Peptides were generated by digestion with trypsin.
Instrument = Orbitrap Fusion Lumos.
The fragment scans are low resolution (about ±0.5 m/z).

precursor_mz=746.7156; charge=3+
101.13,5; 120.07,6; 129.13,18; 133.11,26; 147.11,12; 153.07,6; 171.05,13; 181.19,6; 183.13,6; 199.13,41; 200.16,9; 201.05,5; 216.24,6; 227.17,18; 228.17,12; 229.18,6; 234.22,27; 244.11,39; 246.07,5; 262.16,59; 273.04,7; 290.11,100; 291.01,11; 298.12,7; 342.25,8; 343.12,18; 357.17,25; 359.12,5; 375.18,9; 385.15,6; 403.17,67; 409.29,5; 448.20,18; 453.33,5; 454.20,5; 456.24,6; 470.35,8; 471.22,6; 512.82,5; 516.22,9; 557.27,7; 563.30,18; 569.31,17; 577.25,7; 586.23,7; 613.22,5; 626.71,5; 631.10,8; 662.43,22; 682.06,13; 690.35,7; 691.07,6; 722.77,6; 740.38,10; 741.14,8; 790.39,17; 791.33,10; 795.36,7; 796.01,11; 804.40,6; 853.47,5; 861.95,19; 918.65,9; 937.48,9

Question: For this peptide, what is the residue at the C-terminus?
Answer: Lysine, symbol K.

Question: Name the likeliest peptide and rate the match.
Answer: C(cam)ELLDQVQDLSFKVDTLSK [99%]

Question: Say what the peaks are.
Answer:
- immonium F, 120.07
- y1-18, 129.13
- a1, 133.11
- y1, 147.11
- y2, 234.22
- a2, 262.16
- b2, 290.11
- y9^3, 342.25
- a3, 375.18
- b3-18, 385.15
- b3, 403.17
- y4, 448.20
- y9^2, 512.82
- b4, 516.22
- y5, 563.30
- y10^2, 569.31
- b5-18, 613.22
- y6, 662.43
- y12-18^2, 682.06
- y12^2, 691.07
- y13^2, 740.38
- y7, 790.39
- y7+i, 791.33
- y14^2, 804.40
- y15^2, 861.95
- y16^2, 918.65
- y8 or b16-18^2, 937.48